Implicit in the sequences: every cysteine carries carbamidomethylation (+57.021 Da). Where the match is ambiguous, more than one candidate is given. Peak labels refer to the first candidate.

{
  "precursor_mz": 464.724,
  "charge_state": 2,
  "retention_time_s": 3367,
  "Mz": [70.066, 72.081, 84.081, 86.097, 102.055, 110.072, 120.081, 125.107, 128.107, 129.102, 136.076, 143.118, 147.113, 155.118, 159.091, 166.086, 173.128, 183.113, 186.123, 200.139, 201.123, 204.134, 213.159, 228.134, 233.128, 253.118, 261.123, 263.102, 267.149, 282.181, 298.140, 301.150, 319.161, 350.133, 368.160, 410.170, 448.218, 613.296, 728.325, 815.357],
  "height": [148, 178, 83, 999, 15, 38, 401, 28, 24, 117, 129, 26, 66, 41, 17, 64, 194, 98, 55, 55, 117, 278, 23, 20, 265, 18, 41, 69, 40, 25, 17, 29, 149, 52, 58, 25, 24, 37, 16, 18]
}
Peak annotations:
y1 147.113
y2 204.134
y3 319.161
y5 613.296
y6 728.325
y7 815.357
b2 201.123
y1-H2O 129.102
y2-H2O 186.123
y3-H2O 301.150
y4-H2O 448.218
b2-H2O 183.113
b3-H2O 298.140
a2 173.128
DF internal 263.102
SDF internal 350.133
DFF internal 410.170
imm K-NH3 84.081
imm L/I 86.097
imm F 120.081
Assignment: LSDFFDGK
Chance of being right: 99%
Runners-up: none close
Elemental formula: C43H61N9O14
Calculated monoisotopic mass: 927.4338 Da
Bond coverage: 6 of 7
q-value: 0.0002
Measured neutral mass: 927.433 Da
Cleavage: one end was not made by the enzyme
Stretches of unproven order: none

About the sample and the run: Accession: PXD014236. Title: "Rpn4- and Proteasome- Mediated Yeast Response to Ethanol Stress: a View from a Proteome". Organism of origin: Saccharomyces cerevisiae. Experimental condition: medium: YPD. Cleavage enzyme: trypsin. Data were collected on Q Exactive HF.